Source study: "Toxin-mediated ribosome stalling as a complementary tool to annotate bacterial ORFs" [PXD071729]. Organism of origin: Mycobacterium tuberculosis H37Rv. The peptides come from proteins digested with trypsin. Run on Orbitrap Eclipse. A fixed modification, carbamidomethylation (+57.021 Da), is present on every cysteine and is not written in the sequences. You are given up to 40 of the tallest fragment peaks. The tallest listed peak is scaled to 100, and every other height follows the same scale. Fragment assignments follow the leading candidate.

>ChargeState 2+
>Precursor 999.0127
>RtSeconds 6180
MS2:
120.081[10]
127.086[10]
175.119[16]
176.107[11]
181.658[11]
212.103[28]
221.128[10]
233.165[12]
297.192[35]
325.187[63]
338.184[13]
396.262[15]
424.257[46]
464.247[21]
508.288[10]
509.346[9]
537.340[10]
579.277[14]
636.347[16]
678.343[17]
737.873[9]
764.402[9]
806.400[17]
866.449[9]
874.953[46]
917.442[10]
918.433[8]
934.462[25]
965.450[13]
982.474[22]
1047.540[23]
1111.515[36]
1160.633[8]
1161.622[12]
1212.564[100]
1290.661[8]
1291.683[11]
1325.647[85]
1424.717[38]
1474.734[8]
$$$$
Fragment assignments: 175.12 [y1], 338.18 [y2], 508.29 [y4], 636.35 [y6], 764.40 [y7], 982.47 [y8], 1111.52 [y9], 1212.56 [y10], 1325.65 [y11], 1424.72 [y12], 874.95 [y16^2+], 965.45 [y8-NH3], 221.13 [a2], 212.10 [internal PGG], 325.19 [internal PGGL], 424.26 [internal PGGLV], 537.34 [internal PGGLVL], 120.08 [F immonium]
Best candidate: FTPGGLVLTEW[Dioxidation]QGAAVYR
ID confidence: 90%
Modifications: dioxidation on W11
Molecular formula: C92H137N23O27
Calculated monoisotopic mass: 1996.0054 Da
Precursor error: +2.7 ppm
Explained intensity: 65%
Backbone bonds with an ion: 11 of 17
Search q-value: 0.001
Protein: Conserved protein (Rv0831c, O53842)
Observed mass: 1996.011 Da
Order taken from the database: F1-T2, P3-L6, G13-A14, A15-V16